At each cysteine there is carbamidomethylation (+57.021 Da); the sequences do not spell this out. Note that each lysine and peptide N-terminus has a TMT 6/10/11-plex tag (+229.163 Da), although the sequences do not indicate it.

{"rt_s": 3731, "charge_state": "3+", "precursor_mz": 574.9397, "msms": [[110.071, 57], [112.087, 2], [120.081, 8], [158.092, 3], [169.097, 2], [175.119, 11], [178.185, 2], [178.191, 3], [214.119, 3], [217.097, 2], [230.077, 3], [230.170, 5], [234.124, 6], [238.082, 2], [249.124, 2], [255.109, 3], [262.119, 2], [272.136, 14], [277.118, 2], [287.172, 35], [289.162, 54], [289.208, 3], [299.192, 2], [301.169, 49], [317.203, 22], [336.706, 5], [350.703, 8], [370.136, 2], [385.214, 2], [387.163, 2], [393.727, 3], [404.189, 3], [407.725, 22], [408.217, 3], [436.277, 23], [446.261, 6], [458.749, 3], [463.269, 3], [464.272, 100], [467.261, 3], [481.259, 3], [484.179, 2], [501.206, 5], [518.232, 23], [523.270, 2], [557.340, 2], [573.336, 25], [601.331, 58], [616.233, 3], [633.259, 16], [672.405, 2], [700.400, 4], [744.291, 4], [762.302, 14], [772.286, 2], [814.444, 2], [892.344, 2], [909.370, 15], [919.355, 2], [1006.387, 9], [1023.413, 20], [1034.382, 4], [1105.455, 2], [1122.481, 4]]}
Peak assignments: 175.119 -> y1 +R; 289.162 -> y2 +N; 404.189 -> y3 +D; 518.232 -> y4 +N; 633.259 -> y5 +D; 762.302 -> y6 +E; 909.370 -> y7 +F; 1023.413 -> y8 +N; 1122.481 -> y9 +V; 317.203 -> b1 +S; 464.272 -> b2 +F; 601.331 -> b3 +H; 301.169 -> b3^2; 700.400 -> b4 +V; 350.703 -> b4^2; 814.444 -> b5 +N; 407.725 -> b5^2; 481.259 -> b6^2 +F; 158.092 -> y1-NH3; 272.136 -> y2-NH3; 387.163 -> y3-NH3; 501.206 -> y4-NH3; 616.233 -> y5-NH3; 744.291 -> y6-H2O; 892.344 -> y7-NH3; 1006.387 -> y8-NH3; 1105.455 -> y9-NH3; 446.261 -> b2-H2O; 289.208 -> a1; 436.277 -> a2; 573.336 -> a3; 672.405 -> a4; 214.119 -> internal VN; 230.077 -> internal DN; 234.124 -> internal NF-CO; 249.124 -> internal FE-CO; 262.119 -> internal NF; 277.118 -> internal FE; 110.071 -> imm(H); 112.087 -> imm(R-NH3); 120.081 -> imm(F); 230.170 -> tag ion
Rank 1: SFHVNFEDNDNR
Reliability: secure, 99%
Next best: -
Mods: only the fixed ones
Elemental formula: C71[13C]4H108N21[15N]O25
Matched intensity: 88%
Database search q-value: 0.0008
Protein match: Carbonic anhydrase 1 (CA1, P00915)
Position in protein: 66-77
Order not shown by the fragments: none

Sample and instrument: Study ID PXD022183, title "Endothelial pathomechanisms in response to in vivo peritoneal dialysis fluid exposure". Sample organism: Homo sapiens. The study examines how exposure to conventional glucose-based peritoneal dialysis fluid changes the proteome of peritoneal vascular endothelium. Omental arterioles were micro-dissected from biopsies of children on peritoneal dialysis and of age-matched controls with normal renal function, then compared by TMT multiplexed proteomics; a parallel in vitro endothelial cell model tested dialysis fluid with and without alanyl-glutamine. The proteins were cleaved with trypsin. The mass spectrometer used was Q Exactive, with HCD as the fragmentation method.